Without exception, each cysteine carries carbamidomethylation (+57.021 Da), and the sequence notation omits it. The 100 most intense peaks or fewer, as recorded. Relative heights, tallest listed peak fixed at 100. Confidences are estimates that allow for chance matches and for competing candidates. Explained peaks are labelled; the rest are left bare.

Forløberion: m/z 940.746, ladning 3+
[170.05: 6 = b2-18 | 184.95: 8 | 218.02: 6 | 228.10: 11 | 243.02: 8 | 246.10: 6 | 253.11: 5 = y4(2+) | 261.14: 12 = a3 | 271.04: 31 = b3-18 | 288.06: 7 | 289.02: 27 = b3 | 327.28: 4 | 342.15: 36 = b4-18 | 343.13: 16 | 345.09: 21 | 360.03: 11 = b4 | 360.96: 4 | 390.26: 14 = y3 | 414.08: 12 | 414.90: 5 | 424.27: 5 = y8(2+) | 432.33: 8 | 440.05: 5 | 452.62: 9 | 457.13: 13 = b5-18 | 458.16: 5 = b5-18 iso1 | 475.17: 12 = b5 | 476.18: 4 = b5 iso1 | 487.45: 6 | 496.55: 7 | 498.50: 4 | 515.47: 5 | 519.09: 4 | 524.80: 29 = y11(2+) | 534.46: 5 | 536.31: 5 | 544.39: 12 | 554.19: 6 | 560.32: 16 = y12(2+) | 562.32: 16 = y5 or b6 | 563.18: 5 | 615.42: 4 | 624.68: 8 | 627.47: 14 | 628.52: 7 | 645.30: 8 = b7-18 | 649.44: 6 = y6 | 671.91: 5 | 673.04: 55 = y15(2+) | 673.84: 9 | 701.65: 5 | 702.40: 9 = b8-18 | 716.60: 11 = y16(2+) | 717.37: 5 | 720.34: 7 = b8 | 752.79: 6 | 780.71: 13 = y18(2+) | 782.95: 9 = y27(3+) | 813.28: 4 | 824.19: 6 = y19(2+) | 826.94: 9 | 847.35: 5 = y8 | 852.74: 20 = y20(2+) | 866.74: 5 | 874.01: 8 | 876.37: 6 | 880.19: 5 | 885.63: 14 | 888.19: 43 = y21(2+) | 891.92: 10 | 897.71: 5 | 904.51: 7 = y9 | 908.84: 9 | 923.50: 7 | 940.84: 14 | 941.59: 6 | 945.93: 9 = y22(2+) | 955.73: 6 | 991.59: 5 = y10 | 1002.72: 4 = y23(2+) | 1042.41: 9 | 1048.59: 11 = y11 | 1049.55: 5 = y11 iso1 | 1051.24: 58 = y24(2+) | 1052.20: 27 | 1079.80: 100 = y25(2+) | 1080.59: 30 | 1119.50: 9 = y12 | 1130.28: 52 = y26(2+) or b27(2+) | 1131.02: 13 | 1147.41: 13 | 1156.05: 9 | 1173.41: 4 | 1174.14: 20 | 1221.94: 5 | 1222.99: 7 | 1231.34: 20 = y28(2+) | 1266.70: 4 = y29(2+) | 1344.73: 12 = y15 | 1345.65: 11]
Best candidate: [Carbamyl]-SGTADSTGPNDAGSGASPGAAGSGPTSGDKSR
Match confidence: 75%
Precursor neutral mass: 2819.216 Da

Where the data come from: Sample origin: Methylorubrum extorquens PA1. The digest was prepared with trypsin. The instrument was Orbitrap Fusion, and the fragmentation method was HCD. MS2 resolution: low (0.5 m/z tolerance).